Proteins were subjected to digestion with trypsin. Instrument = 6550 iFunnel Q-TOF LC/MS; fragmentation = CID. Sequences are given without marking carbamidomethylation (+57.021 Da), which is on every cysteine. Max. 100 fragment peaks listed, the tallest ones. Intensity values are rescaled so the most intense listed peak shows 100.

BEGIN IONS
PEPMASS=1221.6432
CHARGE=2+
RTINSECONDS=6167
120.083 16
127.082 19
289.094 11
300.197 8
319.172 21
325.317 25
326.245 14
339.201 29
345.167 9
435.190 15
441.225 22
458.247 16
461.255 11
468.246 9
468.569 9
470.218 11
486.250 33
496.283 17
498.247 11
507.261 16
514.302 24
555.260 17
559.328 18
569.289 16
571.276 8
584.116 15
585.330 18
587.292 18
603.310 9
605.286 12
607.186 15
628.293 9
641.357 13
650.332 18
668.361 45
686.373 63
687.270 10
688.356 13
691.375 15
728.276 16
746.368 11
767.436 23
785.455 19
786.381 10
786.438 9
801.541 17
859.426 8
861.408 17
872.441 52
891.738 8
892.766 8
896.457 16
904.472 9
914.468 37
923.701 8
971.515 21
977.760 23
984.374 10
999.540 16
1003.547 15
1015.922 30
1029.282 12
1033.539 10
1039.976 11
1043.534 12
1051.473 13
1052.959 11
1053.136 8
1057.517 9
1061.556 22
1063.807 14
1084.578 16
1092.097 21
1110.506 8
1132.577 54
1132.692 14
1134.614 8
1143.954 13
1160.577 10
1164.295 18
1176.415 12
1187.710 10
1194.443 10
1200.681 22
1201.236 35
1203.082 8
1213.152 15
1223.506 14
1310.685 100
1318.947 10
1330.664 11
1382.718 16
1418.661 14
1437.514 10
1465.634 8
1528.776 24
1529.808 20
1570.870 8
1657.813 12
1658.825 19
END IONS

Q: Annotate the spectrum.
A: 688.356 = y6, 872.441 = y8 +PS, 971.515 = y9 +V, 1084.578 = y10 +I, 1310.685 = y12 +PE, 691.375 = y13^2+ +A, 1528.776 = y14 +F, 1657.813 = y15 +E, 486.250 = b5, 587.292 = b6 +T, 686.373 = b7 +V, 785.455 = b8 +V, 914.468 = b9 +E, 1061.556 = b10 +F, 1132.577 = b11 +A, 468.246 = b5-H2O, 569.289 = b6-H2O, 668.361 = b7-H2O, 767.436 = b8-H2O, 896.457 = b9-H2O, 1043.534 = b10-H2O, 1213.152 = precursor-NH3^2+, 470.218 = internal PSLDG, 120.083 = Imm-F, 1658.825 = y15 iso1

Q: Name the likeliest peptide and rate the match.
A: LGSEVTVVEFAPEIVPSLDGEVR (0.99)

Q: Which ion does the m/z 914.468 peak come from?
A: Assignment for m/z 914.468: b9, i.e. the first 9 residues (LGSEVTVVE), charge 1+.

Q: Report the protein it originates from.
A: Dihydrolipoyl dehydrogenase (L484_026150, W9R882, Morus notabilis), residues 230 to 252.

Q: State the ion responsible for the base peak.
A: Identity of m/z 1310.685: y12 - the last 12 residues (PEIVPSLDGEVR), charge 1+.